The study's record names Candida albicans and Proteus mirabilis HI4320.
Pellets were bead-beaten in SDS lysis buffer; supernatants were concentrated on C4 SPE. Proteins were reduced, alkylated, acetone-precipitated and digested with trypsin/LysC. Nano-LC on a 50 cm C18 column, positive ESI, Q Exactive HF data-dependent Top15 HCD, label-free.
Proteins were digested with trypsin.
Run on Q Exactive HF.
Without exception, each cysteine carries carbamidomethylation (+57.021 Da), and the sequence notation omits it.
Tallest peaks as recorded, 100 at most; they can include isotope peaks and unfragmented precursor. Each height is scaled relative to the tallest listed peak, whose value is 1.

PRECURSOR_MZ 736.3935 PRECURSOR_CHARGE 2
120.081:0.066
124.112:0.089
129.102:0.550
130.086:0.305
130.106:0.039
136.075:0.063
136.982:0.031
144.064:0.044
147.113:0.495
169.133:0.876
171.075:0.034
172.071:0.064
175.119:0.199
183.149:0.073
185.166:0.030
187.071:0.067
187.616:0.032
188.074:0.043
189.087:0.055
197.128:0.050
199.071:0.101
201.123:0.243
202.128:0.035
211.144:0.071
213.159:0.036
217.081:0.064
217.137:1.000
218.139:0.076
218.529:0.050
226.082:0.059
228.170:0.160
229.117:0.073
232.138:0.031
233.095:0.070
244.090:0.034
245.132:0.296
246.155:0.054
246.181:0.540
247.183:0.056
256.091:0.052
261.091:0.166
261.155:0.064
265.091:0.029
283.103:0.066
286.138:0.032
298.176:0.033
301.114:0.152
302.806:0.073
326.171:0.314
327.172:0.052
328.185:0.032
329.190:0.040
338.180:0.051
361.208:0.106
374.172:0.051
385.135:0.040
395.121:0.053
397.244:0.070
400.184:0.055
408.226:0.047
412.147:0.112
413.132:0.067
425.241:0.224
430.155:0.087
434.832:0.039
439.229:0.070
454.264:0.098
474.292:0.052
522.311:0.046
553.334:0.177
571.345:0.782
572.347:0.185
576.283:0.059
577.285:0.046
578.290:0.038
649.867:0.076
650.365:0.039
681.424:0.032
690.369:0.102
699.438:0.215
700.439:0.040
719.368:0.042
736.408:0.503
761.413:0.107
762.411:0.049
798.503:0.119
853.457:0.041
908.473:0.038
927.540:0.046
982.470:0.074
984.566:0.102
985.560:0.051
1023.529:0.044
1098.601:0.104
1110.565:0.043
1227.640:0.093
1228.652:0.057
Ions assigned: 129.102 (y_1-H2O), 130.086 (y_1-NH3), 130.106 (y_1-H2O iso1), 147.113 (y_1), 172.071 (internal NG), 183.149 (internal PL-CO), 187.071 (internal GE), 201.123 (internal EV-CO), 202.128 (internal EV-CO iso1), 211.144 (internal PL), 217.137 (a_2), 218.139 (a_2 iso1), 226.082 (internal EN-H2O), 228.170 (y_2-H2O), 229.117 (internal EV), 233.095 (internal ME-CO), 244.090 (internal EN), 245.132 (b_2), 246.181 (y_2), 247.183 (y_2 iso1), 261.091 (internal ME), 283.103 (internal ENG-H2O), 286.138 (internal GEV), 301.114 (internal ENG), 326.171 (internal PLD), 327.172 (internal PLD iso1), 328.185 (internal LDV), 361.208 (y_3), 374.172 (b_3), 400.184 (internal NGEV), 425.241 (internal PLDV), 430.155 (internal ENGE), 454.264 (internal EVKP), 474.292 (y_4), 553.334 (y_5-H2O), 571.345 (y_5), 572.347 (y_5 iso1), 681.424 (y_6-H2O), 699.438 (y_6), 700.439 (y_6 iso1), 798.503 (y_7), 927.540 (y_8), 984.566 (y_9), 1098.601 (y_10), 1227.640 (y_11), 1228.652 (y_11 iso1)
Sequence: IMENGEVKPLDVK 99%
Modifications: none; Molecular formula: C64H110N16O21S; Precursor error: -1.9 ppm; Bonds covered: 11 of 12; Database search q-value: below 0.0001; Protein match: Co-chaperonin GroES (groES, B4EXE3); Organism: Proteus mirabilis; Neutral mass: 1470.772 Da